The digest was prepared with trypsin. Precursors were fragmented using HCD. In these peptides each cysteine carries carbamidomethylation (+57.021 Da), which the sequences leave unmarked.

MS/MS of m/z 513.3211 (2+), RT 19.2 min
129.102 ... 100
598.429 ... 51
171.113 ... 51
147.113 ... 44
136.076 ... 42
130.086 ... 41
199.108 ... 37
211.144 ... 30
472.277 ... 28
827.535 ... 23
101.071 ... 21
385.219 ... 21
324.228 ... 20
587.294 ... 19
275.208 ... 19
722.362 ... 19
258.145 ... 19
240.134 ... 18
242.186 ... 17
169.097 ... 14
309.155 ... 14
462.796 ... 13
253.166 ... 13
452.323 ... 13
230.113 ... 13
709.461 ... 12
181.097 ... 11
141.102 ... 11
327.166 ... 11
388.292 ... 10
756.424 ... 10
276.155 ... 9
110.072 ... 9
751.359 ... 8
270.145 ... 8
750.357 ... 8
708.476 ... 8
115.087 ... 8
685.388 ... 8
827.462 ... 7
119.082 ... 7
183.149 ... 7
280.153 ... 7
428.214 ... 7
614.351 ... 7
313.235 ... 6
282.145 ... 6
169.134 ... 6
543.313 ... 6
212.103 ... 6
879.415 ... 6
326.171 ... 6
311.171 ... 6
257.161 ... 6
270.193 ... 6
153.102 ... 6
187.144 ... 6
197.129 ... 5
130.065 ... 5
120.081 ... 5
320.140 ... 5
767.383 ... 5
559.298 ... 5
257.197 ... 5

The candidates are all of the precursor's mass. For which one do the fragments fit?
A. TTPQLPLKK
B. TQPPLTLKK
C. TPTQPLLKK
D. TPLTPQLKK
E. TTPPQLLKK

C
For the b and y ions, the match counts are 6 for A, 6 for B, 8 for C, 6 for D and 4 for E.

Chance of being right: 99%
Marked peaks:
immonium Q	101.071
y1-H2O	129.102
y1-NH3	130.086
y1	147.113
a2	171.113
b2-H2O	181.097
b2	199.108
y2-H2O	257.197
y2	275.208
b3-H2O	282.145
int. PTQ-H2O	309.155
int. PLL	324.228
int. PTQ	327.166
y3	388.292
b4	428.214
int. PLLK	452.323
y8 2+	462.796
y5	598.429
y6-NH3	709.461
y7	827.535
Looks chimeric with: TPAAAAAPVEK/2 at m/z 513.29, with b3 270.145, y2 276.155, y4 472.277, y5 543.313, y6 614.351, y7 685.388, y8 756.424, y9 827.462